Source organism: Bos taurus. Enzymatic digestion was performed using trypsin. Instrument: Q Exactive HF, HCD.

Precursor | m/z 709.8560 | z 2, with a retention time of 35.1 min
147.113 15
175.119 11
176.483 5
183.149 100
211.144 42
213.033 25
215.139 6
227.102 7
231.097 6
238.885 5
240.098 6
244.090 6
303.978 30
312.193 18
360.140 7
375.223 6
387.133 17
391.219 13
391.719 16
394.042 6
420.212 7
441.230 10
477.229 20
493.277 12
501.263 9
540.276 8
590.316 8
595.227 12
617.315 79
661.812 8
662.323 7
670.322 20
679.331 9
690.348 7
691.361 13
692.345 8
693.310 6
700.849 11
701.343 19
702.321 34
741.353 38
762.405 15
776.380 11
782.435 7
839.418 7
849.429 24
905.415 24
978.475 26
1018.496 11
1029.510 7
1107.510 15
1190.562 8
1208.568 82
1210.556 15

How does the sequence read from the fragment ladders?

For precursor m/z 709.8560 and charge 2+: neutral mass 1417.697 Da.

With water plus a proton (19.018) as the starting point, the y ladder from the C-terminus reads:
y1 147.113: +128.095 = K
y? 420.212: +273.099 = a gap consistent with C(+57.02) + L/I, or S + W
y? 477.229: +57.017 = G
y? 590.316: +113.087 = L/I
y? 691.361: +101.045 = T
y? 762.405: +71.044 = A
y? 849.429: +87.024 = S
y? 978.475: +129.046 = E
y? 1107.510: +129.035 = E
y? 1208.568: +101.058 = T
MH+ minus the last y ion: 210.14 = a gap consistent with L/I + P

b series, N-terminal residue first, counted from a proton (1.007):
b2 211.144: +210.137 = a gap consistent with L/I + P
b3 312.193: +101.049 = T
b4 441.230: +129.037 = E

These singly charged ions give only part of the sequence: [gap 210.137]TEESATLG[gap 273.099]K. Mass does not tell L from I, so L stands for either.

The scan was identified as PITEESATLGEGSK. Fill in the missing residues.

210.137 Da is PI, whose residues add up to 210.137.
273.099 Da is EGS, whose residues add up to 273.096.
The whole peptide comes to 1417.694 Da, against 1417.697 measured.

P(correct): 0.99
Peaks accounted for: {"183.149": "a2", "1208.568": "y12", "211.144": "b2", "978.475": "y10", "849.429": "y9", "477.229": "y5", "701.343": "prec-NH3++", "312.193": "b3", "1107.510": "y11", "147.113": "y1", "762.405": "y8", "691.361": "y7", "700.849": "prec-H2O++", "441.230": "b4", "1190.562": "y12-H2O", "590.316": "y6", "420.212": "y4", "360.140": "internal-TEE", "231.097": "internal-TE", "215.139": "internal-IT"}